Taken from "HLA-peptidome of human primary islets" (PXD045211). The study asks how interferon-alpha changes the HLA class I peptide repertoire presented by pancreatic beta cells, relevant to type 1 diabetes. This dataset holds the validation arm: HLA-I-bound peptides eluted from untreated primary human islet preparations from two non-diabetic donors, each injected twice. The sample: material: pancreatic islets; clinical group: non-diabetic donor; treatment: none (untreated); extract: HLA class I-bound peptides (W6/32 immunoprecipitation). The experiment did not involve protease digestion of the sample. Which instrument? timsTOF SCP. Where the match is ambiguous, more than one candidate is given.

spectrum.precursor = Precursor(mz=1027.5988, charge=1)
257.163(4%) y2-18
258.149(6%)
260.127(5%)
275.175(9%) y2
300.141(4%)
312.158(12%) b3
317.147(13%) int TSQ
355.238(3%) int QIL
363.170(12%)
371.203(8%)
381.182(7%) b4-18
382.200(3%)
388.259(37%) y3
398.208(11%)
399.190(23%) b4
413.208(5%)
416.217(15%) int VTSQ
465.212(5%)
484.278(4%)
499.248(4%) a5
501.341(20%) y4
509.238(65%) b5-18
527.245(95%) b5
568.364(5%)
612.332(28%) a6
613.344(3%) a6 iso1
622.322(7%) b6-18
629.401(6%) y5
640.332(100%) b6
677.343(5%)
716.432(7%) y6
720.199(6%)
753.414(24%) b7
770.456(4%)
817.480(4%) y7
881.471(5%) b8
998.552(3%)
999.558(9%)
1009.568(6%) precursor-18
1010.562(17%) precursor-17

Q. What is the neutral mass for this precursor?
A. 1026.592 Da, the result of (m/z minus 1.00728) times 1.

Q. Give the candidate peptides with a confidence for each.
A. (pyro)-QVTSQILQK
Estimated probability: 0.99

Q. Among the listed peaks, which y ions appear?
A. y2, y3, y4, y5, y6 and y7.

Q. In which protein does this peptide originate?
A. Hepatoma-derived growth factor-related protein 2 (HDGFL2, Q7Z4V5), residues 507 to 515.

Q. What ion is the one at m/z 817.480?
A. m/z 817.480 is identified as y7, representing the last 7 residues (TSQILQK), charge 1+.

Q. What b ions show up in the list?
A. b3, b4, b5, b6, b7 and b8.